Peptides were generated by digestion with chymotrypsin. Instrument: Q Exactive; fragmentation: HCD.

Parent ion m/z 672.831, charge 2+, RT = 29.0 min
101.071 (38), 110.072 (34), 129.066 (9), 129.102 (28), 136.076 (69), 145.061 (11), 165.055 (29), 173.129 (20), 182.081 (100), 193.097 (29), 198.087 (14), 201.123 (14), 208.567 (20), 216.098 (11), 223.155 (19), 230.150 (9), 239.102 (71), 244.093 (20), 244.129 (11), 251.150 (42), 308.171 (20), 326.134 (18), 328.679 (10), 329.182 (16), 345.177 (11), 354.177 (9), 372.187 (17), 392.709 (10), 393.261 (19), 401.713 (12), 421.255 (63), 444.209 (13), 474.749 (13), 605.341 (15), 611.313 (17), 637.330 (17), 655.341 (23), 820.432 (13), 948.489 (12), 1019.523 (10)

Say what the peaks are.
182.081 y1
239.102 y2
326.134 y3
251.150 b2
308.171 b3
421.255 b4
605.341 b6
820.432 b8
948.489 b9
474.749 b9²⁺
1019.523 b10
401.713 b8-H2O²⁺
223.155 a2
393.261 a4
145.061 SG internal
198.087 SQ-H2O internal
216.098 SQ internal
101.071 Imm-Q
110.072 Imm-H
136.076 Imm-Y

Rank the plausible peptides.
- HLGLPSSQQASGY: firm, 99%

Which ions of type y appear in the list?
y1, y2 and y3.

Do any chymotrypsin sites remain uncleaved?
1 (after L2).

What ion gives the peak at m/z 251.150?
Assignment for m/z 251.150: b2, i.e. the first 2 residues (HL), charge 1+.

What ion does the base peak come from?
The peak at m/z 182.081 is the ion y1, which here means the last residue (Y), charge 1+.